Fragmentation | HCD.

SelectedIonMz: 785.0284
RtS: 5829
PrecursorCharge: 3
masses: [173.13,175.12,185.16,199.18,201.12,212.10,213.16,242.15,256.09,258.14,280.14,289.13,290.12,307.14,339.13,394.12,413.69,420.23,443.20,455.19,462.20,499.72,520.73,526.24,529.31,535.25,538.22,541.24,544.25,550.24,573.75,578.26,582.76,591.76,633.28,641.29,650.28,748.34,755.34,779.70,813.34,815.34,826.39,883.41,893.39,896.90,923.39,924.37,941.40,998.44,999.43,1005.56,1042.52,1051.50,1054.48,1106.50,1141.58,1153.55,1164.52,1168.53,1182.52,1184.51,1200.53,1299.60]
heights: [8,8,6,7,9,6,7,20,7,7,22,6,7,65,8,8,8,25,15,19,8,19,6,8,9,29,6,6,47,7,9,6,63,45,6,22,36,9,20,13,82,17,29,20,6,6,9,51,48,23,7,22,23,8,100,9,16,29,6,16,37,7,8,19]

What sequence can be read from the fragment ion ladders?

The precursor sits at m/z 785.0284 with charge 3+, so the neutral mass is 2352.063 Da.

y series (read from the C-terminus; start 19.018, water plus a proton):
y2 307.14: +288.12 = a gap consistent with C(+57.02) + K
y3 420.23: +113.09 = L/I
y4 535.25: +115.02 = D
y5 650.28: +115.03 = D
y6 813.34: +163.06 = Y
y7 941.40: +128.06 = Q
y8 1054.48: +113.08 = L/I
y9 1153.55: +99.07 = V
Remainder from the last y ion to MH+: 1199.52 = an unread stretch

Reading from the N-terminal end, the b series starts at a proton (1.007):
b? 280.14: +279.13 = an unread stretch
b? 443.20: +163.06 = Y
b? 544.25: +101.05 = T
b? 641.29: +97.04 = P
b? 755.34: +114.05 = N
b? 826.39: +71.05 = A
b? 883.41: +57.02 = G
b? 998.44: +115.03 = D
b? 1200.53: +202.09 = a gap consistent with A + M, or T + T
b? 1299.60: +99.07 = V

Reading, N- to C-terminus: [279.13]YTPNAGD[202.09]VLQYDDL[288.12] (unresolved stretches are given as masses). Any L could be I.

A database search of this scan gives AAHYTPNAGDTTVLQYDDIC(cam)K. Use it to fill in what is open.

279.13 Da is AAH, whose residues add up to 279.133.
202.09 Da is TT, whose residues add up to 202.095.
288.12 Da is C(cam)K, whose residues add up to 288.126.
The whole peptide comes to 2352.069 Da, against 2352.063 measured.

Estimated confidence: almost certain
Ion assignments:
| m/z | ion |
|---|---|
| 307.14 | y2 |
| 420.23 | y3 |
| 535.25 | y4 |
| 650.28 | y5 |
| 813.34 | y6 |
| 941.40 | y7 |
| 1054.48 | y8 |
| 1153.55 | y9 |
| 280.14 | b3 |
| 443.20 | b4 |
| 544.25 | b5 |
| 641.29 | b6 |
| 755.34 | b7 |
| 826.39 | b8 |
| 413.69 | b8^2 |
| 883.41 | b9 |
| 998.44 | b10 |
| 499.72 | b10^2 |
| 550.24 | b11^2 |
| 1200.53 | b12 |
| 1299.60 | b13 |
| 289.13 | y2-18 |
| 290.12 | y2-17 |
| 923.39 | y7-18 |
| 924.37 | y7-17 |
| 462.20 | y7-18^2 |
| 896.90 | y16-17^2 |
| 526.24 | b5-18 |
| 541.24 | b11-18^2 |
| 1182.52 | b12-18 |
| 591.76 | b12-18^2 |
| 173.13 | internal-TV-28 |
| 185.16 | internal-VL-28 |
| 201.12 | internal-TV |
| 212.10 | internal-PN |
| 213.16 | internal-VL |
| 242.15 | internal-LQ |
| 394.12 | internal-YDD |
| 455.19 | internal-PNAGD |